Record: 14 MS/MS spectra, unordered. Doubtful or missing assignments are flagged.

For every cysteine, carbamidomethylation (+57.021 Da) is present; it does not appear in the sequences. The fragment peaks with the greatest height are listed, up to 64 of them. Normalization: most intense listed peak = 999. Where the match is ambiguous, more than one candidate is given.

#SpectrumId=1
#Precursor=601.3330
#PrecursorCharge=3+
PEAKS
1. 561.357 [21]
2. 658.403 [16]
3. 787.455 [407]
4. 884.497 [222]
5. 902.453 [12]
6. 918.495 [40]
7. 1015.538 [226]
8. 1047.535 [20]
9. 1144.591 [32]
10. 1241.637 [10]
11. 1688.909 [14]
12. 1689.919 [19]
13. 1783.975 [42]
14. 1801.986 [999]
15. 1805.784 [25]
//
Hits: {"LPRPPPPEMPESLK[hydroxyisobutyryl]K": "strong, 85%"}
Chemical formula: C82H136N20O23S
Marked peaks: 1801.986 prec, 787.455 y6, 1015.538 b9, 884.497 b8, 918.495 y7, 1144.591 y9, 1047.535 y8, 1689.919 y14+i, 658.403 b6, 1688.909 y14, 1241.637 b11

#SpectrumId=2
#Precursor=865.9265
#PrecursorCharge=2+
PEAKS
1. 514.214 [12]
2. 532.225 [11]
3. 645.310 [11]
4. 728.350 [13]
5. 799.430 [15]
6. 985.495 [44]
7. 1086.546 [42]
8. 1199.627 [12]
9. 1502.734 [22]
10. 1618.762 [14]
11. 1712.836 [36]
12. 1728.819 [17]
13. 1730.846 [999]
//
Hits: {"IDESSLTGESDHVK[hydroxyisobutyryl]K": "very weak, 35%"}
Marked peaks: 1730.846 prec, 985.495 y8, 1086.546 y9, 1502.734 y13, 799.430 y6, 728.350 b7-H2O, 1199.627 y10, 514.214 b5-H2O, 645.310 b6, 532.225 b5

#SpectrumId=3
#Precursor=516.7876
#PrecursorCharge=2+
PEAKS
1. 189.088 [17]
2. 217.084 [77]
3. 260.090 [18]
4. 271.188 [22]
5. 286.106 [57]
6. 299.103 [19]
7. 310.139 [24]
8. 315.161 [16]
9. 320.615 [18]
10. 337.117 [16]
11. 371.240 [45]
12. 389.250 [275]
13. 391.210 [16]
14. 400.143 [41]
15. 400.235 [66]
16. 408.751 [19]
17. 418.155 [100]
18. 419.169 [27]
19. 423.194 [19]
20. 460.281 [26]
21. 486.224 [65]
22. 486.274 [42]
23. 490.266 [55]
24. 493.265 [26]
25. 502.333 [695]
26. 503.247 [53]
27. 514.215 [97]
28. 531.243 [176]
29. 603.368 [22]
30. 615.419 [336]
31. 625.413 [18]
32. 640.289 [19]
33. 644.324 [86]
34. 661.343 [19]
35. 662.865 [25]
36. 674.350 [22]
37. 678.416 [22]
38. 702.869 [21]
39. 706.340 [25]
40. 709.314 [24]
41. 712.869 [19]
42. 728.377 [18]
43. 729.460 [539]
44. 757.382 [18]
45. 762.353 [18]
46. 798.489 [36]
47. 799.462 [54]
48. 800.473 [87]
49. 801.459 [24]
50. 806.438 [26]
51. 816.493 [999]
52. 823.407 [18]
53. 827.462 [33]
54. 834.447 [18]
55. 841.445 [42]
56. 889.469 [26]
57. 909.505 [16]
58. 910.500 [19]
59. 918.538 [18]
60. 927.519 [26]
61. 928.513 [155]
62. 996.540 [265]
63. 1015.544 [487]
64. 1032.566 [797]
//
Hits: {"DTSNLLK[hydroxyisobutyryl]R": "strong, 90%"}
Chemical formula: C43H77N13O16
Marked peaks: 816.493 y6, 1032.566 prec, 502.333 y3, 729.460 y5, 615.419 y4, 389.250 y2, 531.243 b5, 418.155 b4, 514.215 b5-NH3, 644.324 b6, 217.084 b2, 400.235 y6-NH3²⁺, 286.106 b3-H2O, 799.462 y6-NH3, 503.247 a5, 371.240 y2-H2O, 400.143 b4-H2O, 798.489 y6-H2O, 408.751 y6²⁺, 189.088 a2

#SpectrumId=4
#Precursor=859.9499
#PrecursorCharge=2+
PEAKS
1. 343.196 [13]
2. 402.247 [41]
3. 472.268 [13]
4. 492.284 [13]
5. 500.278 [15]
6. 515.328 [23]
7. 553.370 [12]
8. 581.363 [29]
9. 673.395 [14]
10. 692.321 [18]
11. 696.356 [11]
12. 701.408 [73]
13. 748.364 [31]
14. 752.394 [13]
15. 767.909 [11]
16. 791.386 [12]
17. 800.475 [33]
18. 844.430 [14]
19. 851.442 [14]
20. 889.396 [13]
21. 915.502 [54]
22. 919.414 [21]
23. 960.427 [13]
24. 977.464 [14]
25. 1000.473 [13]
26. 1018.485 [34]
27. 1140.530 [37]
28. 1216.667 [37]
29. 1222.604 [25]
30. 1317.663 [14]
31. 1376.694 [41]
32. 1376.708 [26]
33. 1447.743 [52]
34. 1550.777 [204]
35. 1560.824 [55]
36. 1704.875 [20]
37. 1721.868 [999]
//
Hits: {"SALACSK[hydroxyisobutyryl]DVWILNR": "strong, 90%"}
Chemical formula: C75H123N21O23S
Marked peaks: 701.408 y5, 1560.824 y12, 915.502 y7, 1447.743 y11, 402.247 y3, 1376.694 y10, 1216.667 y9, 1018.485 b9, 800.475 y6, 515.328 y4, 919.414 b8, 1317.663 b11, 851.442 prec-NH3²⁺, 1000.473 b9-H2O, 343.196 b4

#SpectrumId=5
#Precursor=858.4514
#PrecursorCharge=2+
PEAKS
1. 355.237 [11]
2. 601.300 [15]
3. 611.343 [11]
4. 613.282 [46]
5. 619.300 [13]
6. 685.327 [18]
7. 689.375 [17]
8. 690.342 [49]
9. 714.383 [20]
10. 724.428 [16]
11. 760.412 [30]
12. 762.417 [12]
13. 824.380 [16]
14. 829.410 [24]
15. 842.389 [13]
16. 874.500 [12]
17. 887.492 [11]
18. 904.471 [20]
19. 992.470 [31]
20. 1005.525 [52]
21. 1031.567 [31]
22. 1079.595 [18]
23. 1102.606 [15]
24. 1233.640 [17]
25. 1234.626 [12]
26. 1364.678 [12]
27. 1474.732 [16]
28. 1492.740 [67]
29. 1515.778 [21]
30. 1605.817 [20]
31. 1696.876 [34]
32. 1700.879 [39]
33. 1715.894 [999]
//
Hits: {"K[Lactyl]PLEALYGYDYLAK": "weak, 40%"}
Marked peaks: 1715.894 prec, 992.470 y8, 829.410 y7, 1515.778 y13, 724.428 b6, 887.492 b7, 611.343 b5

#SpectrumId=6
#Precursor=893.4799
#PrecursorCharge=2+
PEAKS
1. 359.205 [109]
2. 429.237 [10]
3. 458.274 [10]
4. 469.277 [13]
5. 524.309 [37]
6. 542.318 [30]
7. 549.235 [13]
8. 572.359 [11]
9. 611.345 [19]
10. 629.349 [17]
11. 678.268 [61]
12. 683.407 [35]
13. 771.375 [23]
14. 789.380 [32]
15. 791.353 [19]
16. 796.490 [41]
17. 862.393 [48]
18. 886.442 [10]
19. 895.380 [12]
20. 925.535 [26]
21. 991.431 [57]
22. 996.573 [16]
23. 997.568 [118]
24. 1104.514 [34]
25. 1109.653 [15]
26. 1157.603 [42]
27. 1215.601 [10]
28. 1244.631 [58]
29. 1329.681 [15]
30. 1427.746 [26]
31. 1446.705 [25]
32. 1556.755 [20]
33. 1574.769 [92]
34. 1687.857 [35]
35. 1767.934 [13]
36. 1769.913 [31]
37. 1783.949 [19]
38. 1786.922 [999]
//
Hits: {"VLESLSCPK[hydroxyisobutyryl]DLVPSR": "strong, 85%"}
Chemical formula: C77H132N20O26S
Marked peaks: 997.568 y8, 359.205 y3, 1244.631 y10, 1157.603 y9, 524.309 b5-H2O, 789.380 b7, 542.318 b5, 1427.746 b12, 771.375 b7-H2O, 1556.755 y13-NH3, 611.345 b6-H2O, 629.349 b6, 1215.601 b10, 458.274 y4, 429.237 b4, 886.442 b8

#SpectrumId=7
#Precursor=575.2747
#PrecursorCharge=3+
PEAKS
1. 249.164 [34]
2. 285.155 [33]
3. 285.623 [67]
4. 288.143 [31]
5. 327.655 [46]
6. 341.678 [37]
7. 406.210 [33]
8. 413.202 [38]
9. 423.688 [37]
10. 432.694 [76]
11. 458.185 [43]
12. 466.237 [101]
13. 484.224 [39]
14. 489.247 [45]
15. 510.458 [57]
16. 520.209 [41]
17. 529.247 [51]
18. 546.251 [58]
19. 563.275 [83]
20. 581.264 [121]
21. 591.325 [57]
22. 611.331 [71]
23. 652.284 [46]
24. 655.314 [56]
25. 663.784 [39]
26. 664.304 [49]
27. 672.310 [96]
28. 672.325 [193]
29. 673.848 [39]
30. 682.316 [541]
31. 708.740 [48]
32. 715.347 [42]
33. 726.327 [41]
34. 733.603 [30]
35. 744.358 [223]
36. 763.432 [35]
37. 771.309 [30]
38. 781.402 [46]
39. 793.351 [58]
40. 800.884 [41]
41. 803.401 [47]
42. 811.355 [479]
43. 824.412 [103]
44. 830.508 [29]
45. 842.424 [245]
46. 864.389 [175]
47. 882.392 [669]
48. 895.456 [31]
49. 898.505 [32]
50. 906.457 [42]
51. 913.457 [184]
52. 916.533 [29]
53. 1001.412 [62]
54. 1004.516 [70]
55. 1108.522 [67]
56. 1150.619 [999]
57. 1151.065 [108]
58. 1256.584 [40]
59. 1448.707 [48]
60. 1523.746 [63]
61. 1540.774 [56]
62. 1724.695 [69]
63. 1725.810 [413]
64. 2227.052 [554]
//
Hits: {"QAK[hydroxyisobutyryl]EEAVAETDQYR": "very weak, 30%"}
Marked peaks: 882.392 y7, 682.316 y5, 811.355 y6, 842.424 b7, 672.325 b5, 913.457 b8, 864.389 y7-H2O, 581.264 y4, 824.412 b7-H2O, 466.237 y3, 563.275 b10-H2O²⁺, 432.694 y7-H2O²⁺, 793.351 y6-H2O, 664.304 y5-H2O, 327.655 b5-H2O²⁺, 726.327 b6-NH3, 413.202 b7-NH3²⁺, 895.456 b8-H2O

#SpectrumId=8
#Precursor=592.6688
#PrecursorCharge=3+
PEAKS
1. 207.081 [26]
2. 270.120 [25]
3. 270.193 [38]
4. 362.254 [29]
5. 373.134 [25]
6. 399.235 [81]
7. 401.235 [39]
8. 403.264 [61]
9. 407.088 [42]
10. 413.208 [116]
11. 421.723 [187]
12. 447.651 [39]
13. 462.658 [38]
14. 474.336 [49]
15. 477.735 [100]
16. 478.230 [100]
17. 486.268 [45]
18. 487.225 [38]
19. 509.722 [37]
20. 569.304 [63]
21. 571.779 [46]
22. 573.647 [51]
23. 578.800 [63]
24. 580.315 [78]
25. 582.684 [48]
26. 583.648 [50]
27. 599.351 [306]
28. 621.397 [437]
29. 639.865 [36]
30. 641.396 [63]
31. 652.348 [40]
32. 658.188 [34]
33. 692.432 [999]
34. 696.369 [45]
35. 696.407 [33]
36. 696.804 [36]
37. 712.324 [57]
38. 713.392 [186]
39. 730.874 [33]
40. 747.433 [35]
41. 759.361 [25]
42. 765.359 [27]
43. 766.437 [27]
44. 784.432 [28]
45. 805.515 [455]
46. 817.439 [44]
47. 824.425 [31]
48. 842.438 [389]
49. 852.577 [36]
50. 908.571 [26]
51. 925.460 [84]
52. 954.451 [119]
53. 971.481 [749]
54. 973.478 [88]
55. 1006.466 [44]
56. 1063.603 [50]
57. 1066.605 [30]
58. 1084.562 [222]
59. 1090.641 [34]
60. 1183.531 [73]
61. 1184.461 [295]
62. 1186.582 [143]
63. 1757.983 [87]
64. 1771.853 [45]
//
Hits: {"RIESLNEEIAFLK[hydroxyisobutyryl]K": "strong, 85%"}
Chemical formula: C80H134N20O25
Marked peaks: 692.432 y5, 971.481 b8, 805.515 y6, 621.397 y4, 842.438 b7, 599.351 b5, 1084.562 b9, 421.723 b7²⁺, 713.392 b6, 954.451 b8-NH3, 413.208 b7-NH3²⁺, 477.735 b8-NH3²⁺, 399.235 b3, 580.315 y9-H2O²⁺, 569.304 b10-H2O²⁺, 403.264 y6²⁺, 1063.603 y8, 474.336 y3, 486.268 b4, 696.369 b6-NH3, 270.193 b2, 824.425 b7-H2O, 373.134 int NEE

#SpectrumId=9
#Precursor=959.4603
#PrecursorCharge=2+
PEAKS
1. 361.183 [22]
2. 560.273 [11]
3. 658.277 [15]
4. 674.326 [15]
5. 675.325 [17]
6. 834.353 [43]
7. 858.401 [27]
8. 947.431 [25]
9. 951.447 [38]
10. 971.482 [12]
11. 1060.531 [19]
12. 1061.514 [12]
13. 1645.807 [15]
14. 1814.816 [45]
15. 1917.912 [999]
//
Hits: {"SGQQEGAK[Lactyl]LLCGGGAAADR": "weak, 40%"}
Marked peaks: 1917.912 prec, 834.353 y9, 858.401 b8, 947.431 y10, 361.183 y3, 1060.531 y11, 1645.807 y16, 658.277 b7, 674.326 y8, 971.482 b9, 560.273 y6

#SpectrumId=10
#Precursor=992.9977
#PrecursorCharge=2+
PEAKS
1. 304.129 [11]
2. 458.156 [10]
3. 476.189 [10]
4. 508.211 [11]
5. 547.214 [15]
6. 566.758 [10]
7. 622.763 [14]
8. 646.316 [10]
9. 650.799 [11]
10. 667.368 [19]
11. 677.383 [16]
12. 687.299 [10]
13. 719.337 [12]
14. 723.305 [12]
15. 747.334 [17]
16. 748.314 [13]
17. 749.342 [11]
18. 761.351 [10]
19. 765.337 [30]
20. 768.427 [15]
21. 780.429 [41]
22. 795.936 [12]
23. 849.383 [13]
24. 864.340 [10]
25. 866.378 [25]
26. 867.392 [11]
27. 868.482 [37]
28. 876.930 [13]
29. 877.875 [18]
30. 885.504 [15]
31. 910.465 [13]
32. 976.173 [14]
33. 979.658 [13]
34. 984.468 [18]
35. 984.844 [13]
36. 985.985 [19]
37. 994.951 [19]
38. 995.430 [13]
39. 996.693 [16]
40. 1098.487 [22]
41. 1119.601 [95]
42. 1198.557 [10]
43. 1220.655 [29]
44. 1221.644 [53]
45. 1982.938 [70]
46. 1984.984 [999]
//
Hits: {"YGGESASITPLEDLYK[hydroxyisobutyryl]R": "weak, 40%"}
Marked peaks: 1984.984 prec, 1119.601 y8, 780.429 y5, 765.337 b8, 1220.655 y9, 866.378 b9, 667.368 y10²⁺, 984.468 prec-NH3²⁺, 747.334 b8-H2O, 547.214 b6-H2O

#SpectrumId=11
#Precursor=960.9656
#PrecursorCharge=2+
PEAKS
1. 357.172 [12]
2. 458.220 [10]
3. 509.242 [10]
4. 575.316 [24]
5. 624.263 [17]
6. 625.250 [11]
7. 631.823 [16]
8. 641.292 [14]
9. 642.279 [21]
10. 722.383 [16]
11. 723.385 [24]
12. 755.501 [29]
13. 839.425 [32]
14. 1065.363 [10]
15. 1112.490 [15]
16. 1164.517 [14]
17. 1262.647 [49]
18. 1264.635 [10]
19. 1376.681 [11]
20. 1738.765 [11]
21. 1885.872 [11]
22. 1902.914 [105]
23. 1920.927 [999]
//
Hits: {"M[Oxidation]DGTYACSYTPLKAIK[hydroxyisobutyryl]": "very weak, 20%", "M[Oxidation]DGTYACSYTPLK[hydroxyisobutyryl]AIK": "very weak, 20%"}
The peaks do not settle the modification site.
Marked peaks, assuming the first: 755.501 y6, 1065.363 b9

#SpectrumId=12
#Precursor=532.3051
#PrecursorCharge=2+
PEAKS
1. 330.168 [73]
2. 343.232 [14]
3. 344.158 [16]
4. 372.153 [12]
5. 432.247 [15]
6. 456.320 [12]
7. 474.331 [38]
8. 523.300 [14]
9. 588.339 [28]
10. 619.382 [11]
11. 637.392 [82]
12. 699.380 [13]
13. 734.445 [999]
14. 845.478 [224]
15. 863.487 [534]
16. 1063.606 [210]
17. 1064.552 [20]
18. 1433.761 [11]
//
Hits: {"SIEPYLK[hydroxyisobutyryl]K": "strong, 85%"}
Chemical formula: C50H82N10O15
Marked peaks: 734.445 y5, 863.487 y6, 845.478 y6-H2O, 1063.606 prec, 637.392 y4, 330.168 b3, 474.331 y3, 588.339 int PYLK[hydroxyisobutyryl], 432.247 y6²⁺, 523.300 prec-H2O²⁺, 343.232 y2-H2O, 456.320 y3-H2O, 619.382 y4-H2O

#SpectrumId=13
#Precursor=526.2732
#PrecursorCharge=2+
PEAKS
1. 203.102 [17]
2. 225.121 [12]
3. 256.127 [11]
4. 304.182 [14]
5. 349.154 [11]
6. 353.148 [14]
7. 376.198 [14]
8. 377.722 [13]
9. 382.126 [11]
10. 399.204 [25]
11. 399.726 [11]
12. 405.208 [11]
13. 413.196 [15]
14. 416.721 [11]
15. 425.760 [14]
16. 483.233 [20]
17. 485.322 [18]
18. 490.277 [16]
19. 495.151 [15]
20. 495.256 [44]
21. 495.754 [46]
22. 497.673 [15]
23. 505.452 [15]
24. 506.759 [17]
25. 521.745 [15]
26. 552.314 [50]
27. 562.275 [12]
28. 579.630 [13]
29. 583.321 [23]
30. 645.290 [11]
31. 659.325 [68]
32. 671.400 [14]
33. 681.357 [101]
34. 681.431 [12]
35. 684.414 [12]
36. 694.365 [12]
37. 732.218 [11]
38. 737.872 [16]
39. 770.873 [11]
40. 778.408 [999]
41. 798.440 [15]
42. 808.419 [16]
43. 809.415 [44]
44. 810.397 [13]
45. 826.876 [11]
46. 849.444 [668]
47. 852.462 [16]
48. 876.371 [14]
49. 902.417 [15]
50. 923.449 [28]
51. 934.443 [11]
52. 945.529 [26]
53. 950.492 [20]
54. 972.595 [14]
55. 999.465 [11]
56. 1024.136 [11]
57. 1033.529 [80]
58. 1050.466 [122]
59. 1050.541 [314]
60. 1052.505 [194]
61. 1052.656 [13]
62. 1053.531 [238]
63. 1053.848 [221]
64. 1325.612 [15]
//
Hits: {"TTAPEK[hydroxyisobutyryl]YR": "strong, 90%"}
Chemical formula: C46H74N12O16
Marked peaks: 778.408 y5, 849.444 y6, 681.357 y4, 552.314 y3, 950.492 y7, 203.102 b2, 256.127 b3-H2O

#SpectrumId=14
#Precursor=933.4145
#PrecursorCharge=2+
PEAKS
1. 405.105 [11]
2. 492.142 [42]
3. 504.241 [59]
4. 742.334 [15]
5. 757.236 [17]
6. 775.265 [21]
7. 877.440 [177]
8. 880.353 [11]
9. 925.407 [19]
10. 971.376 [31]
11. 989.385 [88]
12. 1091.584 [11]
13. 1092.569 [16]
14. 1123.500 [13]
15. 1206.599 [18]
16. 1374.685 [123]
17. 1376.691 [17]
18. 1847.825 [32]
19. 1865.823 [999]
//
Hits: {"EDCSPADK[hydroxyisobutyryl]PYIEEAR": "weak, 40%"}
Marked peaks: 1865.823 prec, 877.440 y7, 1374.685 y11, 989.385 b8, 504.241 y4, 492.142 b4, 971.376 b8-H2O, 775.265 b7, 1206.599 y9, 757.236 b7-H2O, 1091.584 y8, 405.105 b3

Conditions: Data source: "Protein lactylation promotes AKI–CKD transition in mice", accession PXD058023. Biological source: Mus musculus. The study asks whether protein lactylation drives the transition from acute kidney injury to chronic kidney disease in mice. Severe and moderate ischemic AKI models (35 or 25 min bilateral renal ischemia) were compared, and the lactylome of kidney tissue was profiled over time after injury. Protease used: trypsin. Instrument | timsTOF Pro. Peaks come from MaxQuant's processed lists, in which most multiply charged fragments are given as 1+.